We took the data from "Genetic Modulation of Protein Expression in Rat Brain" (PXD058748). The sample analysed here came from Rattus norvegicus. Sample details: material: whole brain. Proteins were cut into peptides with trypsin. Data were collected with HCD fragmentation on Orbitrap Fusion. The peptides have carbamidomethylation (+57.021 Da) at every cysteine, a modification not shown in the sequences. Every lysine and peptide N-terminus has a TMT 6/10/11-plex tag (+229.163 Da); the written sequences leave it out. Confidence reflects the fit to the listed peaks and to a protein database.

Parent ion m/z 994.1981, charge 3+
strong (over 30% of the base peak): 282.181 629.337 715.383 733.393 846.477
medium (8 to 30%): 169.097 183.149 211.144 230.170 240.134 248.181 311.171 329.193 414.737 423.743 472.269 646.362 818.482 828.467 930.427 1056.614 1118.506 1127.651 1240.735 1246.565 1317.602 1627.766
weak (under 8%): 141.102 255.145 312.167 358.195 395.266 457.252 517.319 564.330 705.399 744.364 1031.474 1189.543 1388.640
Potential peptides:
#1 SSLESIPLALLPAAAAGASTGEDTAGAGPR	confident, 99%
PTMs: only the fixed ones
Chemical formula: C125[13C]4H215N34[15N]O45
Precursor error: +0.3 ppm
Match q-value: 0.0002
From protein: Exocyst complex component 8 (Exoc8, O54924)
Species: Rattus norvegicus
Residues whose order the peaks leave open: S1-L3, P7-L8, P12-A14, G21-E22, T24-A25, G26-A27, G28-R30
Fragment assignments:
| m/z | ion |
|---|---|
| 329.193 | y3 |
| 457.252 | y5 |
| 629.337 | y7 |
| 744.364 | y8 |
| 930.427 | y10 |
| 1031.474 | y11 |
| 1118.506 | y12 |
| 1189.543 | y13 |
| 1246.565 | y14 |
| 1317.602 | y15 |
| 1388.640 | y16 |
| 1627.766 | y19 |
| 517.319 | b3 |
| 646.362 | b4 |
| 733.393 | b5 |
| 846.477 | b6 |
| 1056.614 | b8 |
| 1127.651 | b9 |
| 1240.735 | b10 |
| 255.145 | y2-17 |
| 312.167 | y3-17 |
| 715.383 | b5-18 |
| 828.467 | b6-18 |
| 705.399 | a5 |
| 818.482 | a6 |
| 141.102 | int. PA-28 |
| 169.097 | int. PA |
| 183.149 | int. IP-28 |
| 211.144 | int. IP |
| 240.134 | int. PAA |
| 282.181 | int. PLA |
| 311.171 | int. PAAA |
| 395.266 | int. IPLA |
| 230.170 | tag ion |